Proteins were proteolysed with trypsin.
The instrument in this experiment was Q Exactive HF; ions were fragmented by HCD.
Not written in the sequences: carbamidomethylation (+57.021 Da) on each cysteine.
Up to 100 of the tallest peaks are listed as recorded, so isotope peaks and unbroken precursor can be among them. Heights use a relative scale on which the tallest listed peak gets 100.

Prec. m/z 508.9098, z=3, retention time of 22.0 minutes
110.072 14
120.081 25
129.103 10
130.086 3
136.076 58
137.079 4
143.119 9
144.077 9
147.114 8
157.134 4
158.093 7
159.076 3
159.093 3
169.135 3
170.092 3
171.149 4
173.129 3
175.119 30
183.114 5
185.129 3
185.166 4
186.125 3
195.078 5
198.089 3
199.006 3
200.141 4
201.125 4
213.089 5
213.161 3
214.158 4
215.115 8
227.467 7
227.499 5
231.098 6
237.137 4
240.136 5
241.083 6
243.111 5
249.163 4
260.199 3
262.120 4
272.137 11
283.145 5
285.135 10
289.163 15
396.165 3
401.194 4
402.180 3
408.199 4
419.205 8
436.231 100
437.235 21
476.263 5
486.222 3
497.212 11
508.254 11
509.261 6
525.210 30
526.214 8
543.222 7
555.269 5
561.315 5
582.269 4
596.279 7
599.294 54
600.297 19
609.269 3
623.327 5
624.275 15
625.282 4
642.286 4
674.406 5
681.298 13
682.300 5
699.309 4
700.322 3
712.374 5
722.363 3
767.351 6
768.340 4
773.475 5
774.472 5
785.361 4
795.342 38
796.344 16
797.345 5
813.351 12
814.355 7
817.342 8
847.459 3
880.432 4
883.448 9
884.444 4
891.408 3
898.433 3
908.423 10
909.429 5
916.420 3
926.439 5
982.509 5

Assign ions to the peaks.
y1 175.12, y2 289.16, y3 436.23, y4 599.29, y5 712.37, y7 883.45, y8 982.51, b4 543.22, b5 642.29, b6 699.31, b7 813.35, b8 926.44, y1-NH3 158.09, y2-NH3 272.14, y3-NH3 419.21, y4-NH3 582.27, b2-H2O 241.08, b4-H2O 525.21, b5-H2O 624.28, b6-H2O 681.30, b7-H2O 795.34, b8-H2O 908.42, a2 231.10, a7 785.36, int. HV 237.14, int. FN 262.12, int. FH 285.14, int. HVGN 408.20, Imm-H 110.07, Imm-F 120.08, Imm-Y 136.08, Imm-Y isotope 137.08, y3 isotope 437.24, b4-H2O isotope 526.21, y4 isotope 600.30, b5-H2O isotope 625.28, b6-H2O isotope 682.30, b7-H2O isotope 796.34, b7-H2O 2nd isotope 797.35, b7 isotope 814.36, y7 isotope 884.44, b8-H2O isotope 909.43

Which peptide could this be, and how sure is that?
EEFHVGNLYFNR
Match confidence: secure, 99%

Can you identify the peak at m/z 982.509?
m/z: 982.509 | Ion: y8 | Description: the last 8 residues (VGNLYFNR), charge 1+

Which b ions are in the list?
b4, b5, b6, b7 and b8.

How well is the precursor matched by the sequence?
Using the theoretical m/z of 508.9125, one obtains an error of -5.3 ppm.

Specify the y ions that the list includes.
y1, y2, y3, y4, y5, y7 and y8.